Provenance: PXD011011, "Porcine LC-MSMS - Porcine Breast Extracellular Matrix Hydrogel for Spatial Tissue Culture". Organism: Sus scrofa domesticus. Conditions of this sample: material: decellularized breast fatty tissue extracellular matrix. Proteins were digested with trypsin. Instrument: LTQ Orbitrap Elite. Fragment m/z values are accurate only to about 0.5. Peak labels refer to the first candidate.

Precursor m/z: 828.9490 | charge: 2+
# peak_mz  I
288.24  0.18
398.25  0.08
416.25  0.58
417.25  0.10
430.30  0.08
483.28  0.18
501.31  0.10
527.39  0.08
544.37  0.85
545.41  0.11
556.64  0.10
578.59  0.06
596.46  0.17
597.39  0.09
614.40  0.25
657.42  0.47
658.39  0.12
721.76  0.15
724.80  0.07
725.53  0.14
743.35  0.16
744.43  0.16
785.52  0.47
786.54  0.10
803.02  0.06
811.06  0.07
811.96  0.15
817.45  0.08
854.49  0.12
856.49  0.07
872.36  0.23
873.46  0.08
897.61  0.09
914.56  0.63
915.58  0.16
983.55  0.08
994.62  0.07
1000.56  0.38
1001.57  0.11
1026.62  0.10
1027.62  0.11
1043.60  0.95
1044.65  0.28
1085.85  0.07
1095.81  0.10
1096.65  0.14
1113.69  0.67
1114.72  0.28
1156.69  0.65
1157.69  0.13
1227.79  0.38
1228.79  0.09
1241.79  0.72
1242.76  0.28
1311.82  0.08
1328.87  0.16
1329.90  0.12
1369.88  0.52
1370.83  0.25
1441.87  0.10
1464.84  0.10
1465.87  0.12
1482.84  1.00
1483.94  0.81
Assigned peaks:
288.24: y(2)+
416.25: y(3)+
544.37: y(4)+
657.42: y(5)+
785.52: y(6)+
914.56: y(7)+
1043.60: y(8)+
1156.69: y(9)+
1227.79: y(10)+
1328.87: y(11)+
1441.87: y(12)+
430.30: b(4)+
501.31: b(5)+
614.40: b(6)+
743.35: b(7)+
872.36: b(8)+
1000.56: b(9)+
1113.69: b(10)+
1241.79: b(11)+
1369.88: b(12)+
1482.84: b(13)+
398.25: y(3)-H2O+
527.39: y(4)-NH3+
897.61: y(7)-NH3+
1026.62: y(8)-NH3+
1311.82: y(11)-NH3+
483.28: b(5)-H2O+
596.46: b(6)-H2O+
725.53: b(7)-H2O+
854.49: b(8)-H2O+
983.55: b(9)-NH3+
1096.65: b(10)-NH3+
1464.84: b(13)-H2O+
1465.87: b(13)-NH3+
417.25: y(3)+ isotope
545.41: y(4)+ isotope
658.39: y(5)+ isotope
786.54: y(6)+ isotope
873.46: b(8)+ isotope
915.58: y(7)+ isotope
1001.57: b(9)+ isotope
1044.65: y(8)+ isotope
1114.72: b(10)+ isotope
1157.69: y(9)+ isotope
1228.79: y(10)+ isotope
1242.76: b(11)+ isotope
1329.90: y(11)+ isotope
1370.83: b(12)+ isotope
1483.94: b(13)+ isotope
ID: SQITALEEQLQQIR
Est. probability: 99%
Lower-ranked matches: none
Modifications: none
Calculated monoisotopic mass: 1655.8842 Da
Precursor error: -0.5 ppm
Intensity explained: 91%
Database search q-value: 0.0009
Termini: one end was not made by the enzyme